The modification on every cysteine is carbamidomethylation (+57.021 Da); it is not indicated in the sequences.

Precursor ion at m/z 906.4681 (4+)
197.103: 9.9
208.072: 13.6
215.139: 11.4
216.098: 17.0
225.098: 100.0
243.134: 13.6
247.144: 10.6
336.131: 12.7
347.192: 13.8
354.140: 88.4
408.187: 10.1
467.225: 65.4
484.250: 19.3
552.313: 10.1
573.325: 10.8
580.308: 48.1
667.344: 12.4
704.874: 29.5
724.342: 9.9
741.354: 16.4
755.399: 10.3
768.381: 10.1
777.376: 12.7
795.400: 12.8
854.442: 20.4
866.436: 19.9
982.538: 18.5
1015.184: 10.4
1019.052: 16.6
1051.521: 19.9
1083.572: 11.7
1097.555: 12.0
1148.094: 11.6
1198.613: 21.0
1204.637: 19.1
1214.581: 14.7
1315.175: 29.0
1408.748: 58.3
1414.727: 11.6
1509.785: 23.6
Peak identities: 347.192 [y3], 484.250 [y4], 741.354 [y6], 854.442 [y7], 982.538 [y8], 1097.555 [y9], 1198.613 [y10], 1408.748 [y12], 704.874 [y12(2+)], 1509.785 [y13], 755.399 [y13(2+)], 1019.052 [y18(2+)], 1083.572 [y19(2+)], 1148.094 [y20(2+)], 1204.637 [y21(2+)], 225.098 [b2], 354.140 [b3], 467.225 [b4], 580.308 [b5], 667.344 [b6], 795.400 [b7], 866.436 [b8], 1051.521 [b10], 1214.581 [b11], 336.131 [b3-H2O], 197.103 [a2], 552.313 [a5], 215.139 [internal IT], 216.098 [internal SQ], 243.134 [internal EL]
Top candidate: SHELISQAQGYLEEGKTQITPLTDKIQEHAEK as its M+1 isotope
Reliability: 90%
Other contenders: none close
PTMs: none; Monoisotopic mass: 3620.8322 Da; Matched intensity: 85%; Cleavages seen: 21 of 31; Measured neutral mass: 3621.843 Da (M+1 peak)

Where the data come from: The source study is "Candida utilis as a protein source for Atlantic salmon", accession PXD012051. Biological source: Salmo salar. Recorded for this sample: material: blood plasma. The proteins had been digested by trypsin. For these measurements the instrument was Q Exactive.